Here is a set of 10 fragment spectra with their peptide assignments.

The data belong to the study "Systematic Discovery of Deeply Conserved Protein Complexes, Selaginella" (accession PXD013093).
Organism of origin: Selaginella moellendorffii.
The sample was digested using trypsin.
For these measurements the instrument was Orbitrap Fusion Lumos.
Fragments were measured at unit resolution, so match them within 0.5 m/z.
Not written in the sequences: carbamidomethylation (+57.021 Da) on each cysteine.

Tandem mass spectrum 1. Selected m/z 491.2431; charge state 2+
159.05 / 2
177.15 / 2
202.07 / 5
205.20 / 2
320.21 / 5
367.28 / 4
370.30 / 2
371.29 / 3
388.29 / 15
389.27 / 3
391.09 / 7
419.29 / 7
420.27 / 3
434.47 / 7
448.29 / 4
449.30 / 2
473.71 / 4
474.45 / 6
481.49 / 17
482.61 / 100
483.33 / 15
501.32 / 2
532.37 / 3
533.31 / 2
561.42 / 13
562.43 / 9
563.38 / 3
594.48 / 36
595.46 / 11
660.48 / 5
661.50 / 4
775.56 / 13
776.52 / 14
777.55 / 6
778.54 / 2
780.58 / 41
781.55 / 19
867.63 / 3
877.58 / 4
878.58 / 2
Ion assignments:
- 482.61: parent-H2O^2
- 780.58: y(6)
- 594.48: y(5)
- 781.55: y(6) M+1
- 481.49: y(4)
- 483.33: b(4)-H2O
- 388.29: b(3)
- 595.46: y(5) M+1
- 434.47: y(7)^2
- 202.07: b(2)
- 367.28: y(3)
- 371.29: b(3)-NH3
- 867.63: y(7)
- 389.27: b(3) M+1
- 159.05: immonium W
- 370.30: b(3)-H2O
- 501.32: b(4)
Putative IDs:
1) NSWLNYGK | 99%

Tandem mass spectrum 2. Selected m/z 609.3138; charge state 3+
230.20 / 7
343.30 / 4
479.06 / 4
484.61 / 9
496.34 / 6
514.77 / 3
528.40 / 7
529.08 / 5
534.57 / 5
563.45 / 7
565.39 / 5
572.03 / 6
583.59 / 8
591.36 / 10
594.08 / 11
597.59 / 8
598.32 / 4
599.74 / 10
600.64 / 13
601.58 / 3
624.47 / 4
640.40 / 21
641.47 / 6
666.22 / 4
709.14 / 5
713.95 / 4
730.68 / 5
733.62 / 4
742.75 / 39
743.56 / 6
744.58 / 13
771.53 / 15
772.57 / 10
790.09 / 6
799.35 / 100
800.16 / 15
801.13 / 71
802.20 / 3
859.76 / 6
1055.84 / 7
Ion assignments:
- 799.35: y(15)^2
- 742.75: y(14)^2
- 640.40: y(6)
- 771.53: y(7)
- 594.08: b(11)^2
- 484.61: y(9)^2
- 583.59: y(5)
- 230.20: b(2)
- 563.45: b(5)
- 1055.84: b(10)
- 528.40: b(10)^2
- 790.09: y(15)-H2O^2
- 641.47: y(6) M+1
- 496.34: y(4)
- 859.76: b(8)
- 565.39: y(5)-H2O
- 666.22: b(13)^2
- 479.06: b(9)^2
- 713.95: y(13)^2
- 343.30: b(3)
Putative IDs:
1) TQLGYKPAPVMGSFSSR | 99%

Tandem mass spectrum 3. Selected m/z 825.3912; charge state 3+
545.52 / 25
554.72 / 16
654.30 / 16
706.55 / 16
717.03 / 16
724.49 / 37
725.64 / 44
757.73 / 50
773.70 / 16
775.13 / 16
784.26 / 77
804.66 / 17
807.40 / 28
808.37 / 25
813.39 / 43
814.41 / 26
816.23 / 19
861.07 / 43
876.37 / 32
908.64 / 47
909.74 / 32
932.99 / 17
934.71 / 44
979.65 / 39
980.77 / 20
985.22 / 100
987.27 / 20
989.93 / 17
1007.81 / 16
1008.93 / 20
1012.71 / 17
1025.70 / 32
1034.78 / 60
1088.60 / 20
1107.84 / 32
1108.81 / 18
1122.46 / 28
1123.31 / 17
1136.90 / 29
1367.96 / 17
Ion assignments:
- 784.26: b(15)^2
- 908.64: y(9)
- 725.64: y(14)^2
- 979.65: y(10)
- 724.49: b(7)
- 1025.70: b(10)
- 876.37: y(17)^2
- 1107.84: y(11)
- 909.74: y(9) M+1
- 1122.46: b(22)^2
- 980.77: y(10) M+1
- 1108.81: y(11) M+1
- 1367.96: b(13)
- 706.55: b(7)-H2O
- 775.13: b(15)-H2O^2
- 554.72: y(11)^2
Putative IDs:
1) FSGGFDISTIQDVQASGNM[+15.9949]SALGR | 90%

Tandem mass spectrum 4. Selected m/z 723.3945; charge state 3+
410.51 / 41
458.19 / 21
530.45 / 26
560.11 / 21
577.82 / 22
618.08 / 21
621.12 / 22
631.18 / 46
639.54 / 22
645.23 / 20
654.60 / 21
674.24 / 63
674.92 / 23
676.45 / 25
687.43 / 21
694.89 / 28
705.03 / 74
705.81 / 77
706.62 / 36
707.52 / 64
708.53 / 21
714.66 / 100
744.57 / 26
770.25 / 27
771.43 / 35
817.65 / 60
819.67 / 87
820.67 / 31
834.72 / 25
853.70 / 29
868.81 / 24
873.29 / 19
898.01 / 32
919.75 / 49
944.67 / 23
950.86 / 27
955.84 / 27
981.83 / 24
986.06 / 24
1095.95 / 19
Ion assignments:
- 919.75: b(17)^2
- 770.25: b(14)^2
- 744.57: y(7)
- 530.45: y(5)
- 944.67: y(9)
- 577.82: y(11)-H2O^2
- 639.54: b(6)
Putative IDs:
1) VVVVELDELVEEADVQAALK | 90%

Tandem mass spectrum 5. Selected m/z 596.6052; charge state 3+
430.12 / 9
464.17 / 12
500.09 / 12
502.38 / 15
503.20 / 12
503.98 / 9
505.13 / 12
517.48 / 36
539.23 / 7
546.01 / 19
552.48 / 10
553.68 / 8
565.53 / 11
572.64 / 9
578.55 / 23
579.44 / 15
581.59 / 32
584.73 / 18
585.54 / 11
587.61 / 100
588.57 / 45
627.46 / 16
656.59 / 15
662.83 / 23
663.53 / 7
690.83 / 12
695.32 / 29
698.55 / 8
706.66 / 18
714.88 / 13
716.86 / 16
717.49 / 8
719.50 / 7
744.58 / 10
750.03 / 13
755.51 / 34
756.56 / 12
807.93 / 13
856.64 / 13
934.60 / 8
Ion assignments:
- 517.48: b(10)^2
- 755.51: y(7)
- 581.59: b(12)^2
- 662.83: b(13)^2
- 546.01: b(11)^2
- 706.66: b(14)^2
- 627.46: y(5)
- 464.17: y(4)
- 756.56: y(7) M+1
- 744.58: y(15)^2
- 572.64: b(12)-H2O^2
- 934.60: b(9)
- 698.55: y(6)
Putative IDs:
1) HYLSMTSGGVGAYSDSR | 99%

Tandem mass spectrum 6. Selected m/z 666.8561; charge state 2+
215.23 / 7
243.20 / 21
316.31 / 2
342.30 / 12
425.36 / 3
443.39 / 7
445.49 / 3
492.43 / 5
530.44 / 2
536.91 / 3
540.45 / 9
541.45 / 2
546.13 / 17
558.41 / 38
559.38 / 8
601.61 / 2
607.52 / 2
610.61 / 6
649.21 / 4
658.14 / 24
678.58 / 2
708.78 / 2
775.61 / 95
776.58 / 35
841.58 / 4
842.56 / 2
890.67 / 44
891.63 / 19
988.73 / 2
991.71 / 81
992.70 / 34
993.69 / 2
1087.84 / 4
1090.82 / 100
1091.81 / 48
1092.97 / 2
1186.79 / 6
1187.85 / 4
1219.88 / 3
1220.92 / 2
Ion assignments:
- 1090.82: y(10)
- 775.61: y(7)
- 991.71: y(9)
- 1091.81: y(10) M+1
- 890.67: y(8)
- 558.41: b(5)
- 776.58: y(7) M+1
- 992.70: y(9) M+1
- 658.14: parent-H2O^2
- 243.20: b(2)
- 891.63: y(8) M+1
- 546.13: y(10)^2
- 342.30: b(3)
- 540.45: b(5)-H2O
- 559.38: b(5) M+1
- 443.39: b(4)
- 215.23: a(2)
- 1186.79: b(11)
- 610.61: y(11)^2
- 492.43: y(4)
- 1087.84: b(10)
- 841.58: b(8)
- 1187.85: b(11) M+1
- 1219.88: y(11)
- 425.36: b(4)-H2O
- 536.91: y(10)-H2O^2
- 607.52: y(5)
- 842.56: b(8) M+1
- 988.73: b(9)
- 1220.92: y(11) M+1
- 530.44: a(5)
- 678.58: y(6)
Putative IDs:
1) IEVTDPADFVVK | 99%

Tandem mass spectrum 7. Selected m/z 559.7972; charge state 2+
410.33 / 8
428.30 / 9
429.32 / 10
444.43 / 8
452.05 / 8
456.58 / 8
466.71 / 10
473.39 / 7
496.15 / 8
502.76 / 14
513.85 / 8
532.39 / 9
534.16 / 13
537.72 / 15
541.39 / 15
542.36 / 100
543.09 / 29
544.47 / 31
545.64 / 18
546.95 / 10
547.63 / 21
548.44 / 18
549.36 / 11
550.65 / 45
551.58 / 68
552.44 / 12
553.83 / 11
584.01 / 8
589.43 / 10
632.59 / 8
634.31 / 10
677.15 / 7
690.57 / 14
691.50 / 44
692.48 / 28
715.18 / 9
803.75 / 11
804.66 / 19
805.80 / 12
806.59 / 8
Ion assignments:
- 550.65: parent-H2O^2
- 691.50: y(6)
- 544.47: y(5)
- 804.66: y(7)
- 690.57: b(7)
- 805.80: y(7) M+1
- 429.32: y(4)
- 428.30: b(5)
- 410.33: b(5)-H2O
Putative IDs:
1) VGGTIFDPQGK | 90%

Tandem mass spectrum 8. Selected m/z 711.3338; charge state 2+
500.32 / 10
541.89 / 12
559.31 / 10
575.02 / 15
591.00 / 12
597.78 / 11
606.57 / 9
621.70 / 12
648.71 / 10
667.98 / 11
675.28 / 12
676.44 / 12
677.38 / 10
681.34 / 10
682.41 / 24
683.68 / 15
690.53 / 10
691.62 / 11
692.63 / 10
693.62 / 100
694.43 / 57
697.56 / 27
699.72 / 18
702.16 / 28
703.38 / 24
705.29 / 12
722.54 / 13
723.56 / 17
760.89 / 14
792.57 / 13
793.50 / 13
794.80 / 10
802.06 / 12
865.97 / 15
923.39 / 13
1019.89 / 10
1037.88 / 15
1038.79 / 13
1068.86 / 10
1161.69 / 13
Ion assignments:
- 682.41: b(7)-H2O
- 722.54: y(6)
- 500.32: b(5)
Putative IDs:
1) [-17.0265]-QAAMDSLFEAVEK | 90%

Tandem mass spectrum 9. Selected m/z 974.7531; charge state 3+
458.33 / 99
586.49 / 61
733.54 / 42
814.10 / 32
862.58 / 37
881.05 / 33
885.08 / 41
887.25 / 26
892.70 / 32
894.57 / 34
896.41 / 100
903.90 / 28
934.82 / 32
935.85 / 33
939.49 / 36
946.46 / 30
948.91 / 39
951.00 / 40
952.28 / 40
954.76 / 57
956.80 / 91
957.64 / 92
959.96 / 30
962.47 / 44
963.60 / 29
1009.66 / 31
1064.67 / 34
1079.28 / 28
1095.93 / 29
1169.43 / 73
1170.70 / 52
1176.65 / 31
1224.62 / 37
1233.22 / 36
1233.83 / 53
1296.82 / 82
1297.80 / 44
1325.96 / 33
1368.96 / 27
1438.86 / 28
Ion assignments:
- 458.33: y(4)
- 957.64: b(20)^2
- 1296.82: b(13)
- 1169.43: b(23)^2
- 586.49: y(5)
- 1297.80: b(13) M+1
- 733.54: y(6)
- 862.58: y(7)
- 1233.22: b(24)^2
- 814.10: y(15)^2
- 1009.66: y(8)
- 1095.93: b(22)^2
- 1438.86: b(15)
Putative IDs:
1) NGEGQYDGATFGVAAGDSDTFEFQPGER | 90%

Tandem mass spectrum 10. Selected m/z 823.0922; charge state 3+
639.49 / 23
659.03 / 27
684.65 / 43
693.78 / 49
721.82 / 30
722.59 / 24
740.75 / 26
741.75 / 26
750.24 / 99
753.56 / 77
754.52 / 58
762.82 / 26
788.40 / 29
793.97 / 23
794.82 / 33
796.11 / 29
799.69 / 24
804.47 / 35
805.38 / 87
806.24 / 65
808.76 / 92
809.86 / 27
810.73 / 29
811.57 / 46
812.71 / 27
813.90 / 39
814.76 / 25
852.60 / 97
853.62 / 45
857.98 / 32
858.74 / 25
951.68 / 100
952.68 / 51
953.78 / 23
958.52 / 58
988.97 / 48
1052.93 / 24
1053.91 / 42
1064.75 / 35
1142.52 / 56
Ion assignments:
- 951.68: y(8)
- 750.24: b(15)-H2O^2
- 852.60: y(7)
- 808.76: b(16)^2
- 753.56: y(6)
- 952.68: y(8) M+1
- 988.97: b(19)^2
- 853.62: y(7) M+1
- 1064.75: y(9)
- 857.98: b(17)^2
- 659.03: b(13)^2
- 799.69: b(16)-H2O^2
- 639.49: y(5)
Putative IDs:
1) QIVGSTLLDSSQSSLVVNFESEK | 90%